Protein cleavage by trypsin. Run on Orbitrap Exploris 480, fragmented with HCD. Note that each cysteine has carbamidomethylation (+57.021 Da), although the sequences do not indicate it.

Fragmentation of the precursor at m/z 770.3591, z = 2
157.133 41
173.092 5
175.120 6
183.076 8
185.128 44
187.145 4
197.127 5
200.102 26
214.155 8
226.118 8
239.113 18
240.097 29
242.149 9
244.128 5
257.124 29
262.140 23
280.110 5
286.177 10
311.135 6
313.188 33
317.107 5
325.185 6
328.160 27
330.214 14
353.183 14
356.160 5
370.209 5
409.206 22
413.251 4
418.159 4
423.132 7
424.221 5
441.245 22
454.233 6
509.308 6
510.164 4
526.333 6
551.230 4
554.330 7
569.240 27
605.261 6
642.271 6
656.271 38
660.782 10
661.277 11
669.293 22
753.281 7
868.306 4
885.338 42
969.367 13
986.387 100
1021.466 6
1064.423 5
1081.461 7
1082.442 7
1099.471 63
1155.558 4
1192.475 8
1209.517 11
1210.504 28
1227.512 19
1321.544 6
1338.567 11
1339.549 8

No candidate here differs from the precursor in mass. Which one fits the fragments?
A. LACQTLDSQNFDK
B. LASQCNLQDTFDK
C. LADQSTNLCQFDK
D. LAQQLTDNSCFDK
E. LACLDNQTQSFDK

The answer is D.

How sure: high
Fragment annotation: y_8 986.39 | y_9 1099.47 | b_2 185.13 | y_7 885.34 | a_2 157.13 | y_5 656.27 | b_3 313.19 | int QQ 257.12 | y_10-NH3 1210.50 | y_4 569.24 | int AQQ 328.16 | int AQ 200.10 | y_2 262.14 | b_4 441.25 | y_3 409.21 | y_11-H2O++ 669.29 | y_8-NH3 969.37 | y_11-NH3 1338.57 | y_10-H2O 1209.52 | int QL 242.15 | int QL-CO 214.16 | y_9-NH3 1082.44 | int CFD 423.13 | b_5 554.33 | y_6-NH3 753.28 | y_9-H2O 1081.46 | a_5 526.33 | y_10-H2O++ 605.26 | int QQL 370.21 | b_4-NH3 424.22 | y_2-H2O 244.13 | int DNS 317.11 | int TDNS 418.16 | a_4 413.25 | y_7-NH3 868.31 | int SCFD 510.16 | y_4-H2O 551.23